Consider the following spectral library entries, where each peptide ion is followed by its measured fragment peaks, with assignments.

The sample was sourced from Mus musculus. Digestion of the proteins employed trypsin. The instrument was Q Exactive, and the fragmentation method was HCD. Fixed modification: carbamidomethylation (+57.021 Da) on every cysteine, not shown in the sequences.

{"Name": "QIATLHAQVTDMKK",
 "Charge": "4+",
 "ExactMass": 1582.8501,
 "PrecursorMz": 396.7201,
 "ions": [[110.071, 56, "Imm-H"], [119.049, 6], [120.081, 11], [129.066, 35], [129.102, 100, "y1-H2O"], [130.086, 24, "y1-NH3"], [133.043, 13], [136.076, 70], [145.097, 9], [147.044, 11], [147.113, 34, "y1"], [158.092, 6], [169.133, 8], [171.076, 4], [171.113, 6], [173.092, 6], [175.119, 26], [181.097, 14], [183.076, 4], [183.113, 6], [185.055, 8], [187.144, 10], [191.118, 8], [196.144, 25], [197.128, 76], [200.103, 11], [201.123, 6], [203.628, 17, "y3++"], [205.477, 6], [205.489, 4], [209.103, 13], [214.155, 18, "a2"], [217.082, 6], [223.155, 4], [224.139, 11, "b2-H2O"], [225.123, 6, "b2-NH3"], [230.059, 11], [234.123, 4], [242.150, 6, "b2"], [251.150, 14], [257.197, 6, "y2-H2O"], [258.181, 5, "y2-NH3"], [259.038, 4], [260.143, 16], [260.197, 8], [271.176, 7], [275.208, 26, "y2"], [276.065, 13], [278.154, 4], [288.203, 75], [292.128, 7], [295.176, 5, "b3-H2O"], [311.666, 4, "y5++"], [319.151, 5], [322.188, 5, "int(LHA)"], [323.687, 23, "b6-H2O++"], [337.162, 9, "int(HAQ)"], [347.204, 5], [352.198, 14, "y6-H2O++"], [353.181, 8], [359.206, 15, "b7-H2O++"], [367.719, 14], [370.208, 4], [373.281, 4], [378.213, 9], [403.230, 18], [406.248, 26, "y3"], [409.238, 10], [416.261, 12], [420.188, 6], [423.235, 40, "b8-H2O++"], [436.230, 4, "int(HAQV)"], [446.272, 6], [450.245, 6, "int(LHAQ)"], [465.283, 4], [483.328, 5], [484.312, 7], [487.299, 26], [491.297, 7], [494.272, 6], [501.341, 10], [509.308, 11, "b5-H2O"], [511.299, 4], [516.314, 13], [521.276, 25, "y4"], [529.277, 13, "y9++"], [551.294, 8], [575.315, 12], [601.283, 5], [604.315, 5, "y5-H2O"], [612.371, 18], [622.325, 37, "y5"], [629.398, 12], [631.341, 13], [636.342, 5, "y11++"], [646.368, 5, "b6-H2O"], [652.303, 7], [717.407, 5, "b7-H2O"], [721.394, 10, "y6"], [920.487, 14, "y8"]]}
Match probability: 99%

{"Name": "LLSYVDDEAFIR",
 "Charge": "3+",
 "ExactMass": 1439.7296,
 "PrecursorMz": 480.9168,
 "ions": [[102.055, 30, "Imm-E"], [103.054, 6], [104.107, 34], [106.363, 3], [110.071, 6], [113.059, 4], [115.086, 4], [120.081, 56, "Imm-F"], [128.106, 12], [129.102, 12], [130.065, 3], [130.086, 9], [133.085, 6], [134.375, 3], [136.075, 32, "Imm-Y"], [139.123, 3], [140.399, 4], [142.109, 6], [147.112, 9], [157.336, 3], [158.091, 8, "y1-NH3"], [173.128, 10, "int(LS-CO)"], [175.118, 47, "y1"], [178.085, 5], [183.112, 6, "int(LS-H2O)"], [185.055, 5], [191.117, 7, "int(AF-CO)"], [199.180, 30, "a2"], [201.122, 7, "int(LS)"], [203.066, 4, "int(DD-CO)"], [204.475, 100], [205.096, 3], [213.158, 7], [217.081, 4, "int(DE-CO)"], [218.139, 7, "y3++"], [219.112, 6, "int(AF)"], [223.107, 45, "int(SY-CO)"], [226.515, 4], [227.174, 17, "b2"], [231.061, 6, "int(DD)"], [233.164, 9, "int(FI-CO)"], [235.143, 6], [245.076, 7, "int(DE)"], [249.123, 7], [251.102, 22, "int(SY)"], [261.159, 5, "int(FI)"], [262.139, 5], [271.175, 11, "y2-NH3"], [288.202, 33, "y2"], [296.196, 20, "b3-H2O"], [302.868, 7], [302.888, 8], [314.206, 10, "b3"], [330.126, 4, "int(VDD)"], [345.222, 3], [350.170, 12, "int(SYV)"], [352.918, 3], [364.184, 5, "int(LSY)"], [384.850, 3], [389.128, 3], [412.138, 3], [412.174, 4], [418.243, 7, "y3-NH3"], [432.507, 4], [435.270, 73, "y3"], [449.275, 4], [451.235, 4], [459.259, 11, "b4-H2O"], [463.252, 16, "int(LSYV)"], [466.312, 4], [506.308, 70, "y4"], [518.308, 10], [587.388, 5], [617.338, 10, "y5-H2O"], [635.349, 22, "y5"], [681.738, 4], [711.117, 4], [736.353, 4], [741.367, 4], [750.373, 12, "y6"], [787.055, 3], [822.470, 4], [865.400, 18, "y7"], [946.455, 6, "y8-H2O"], [964.470, 10, "y8"]]}
Match probability: 99%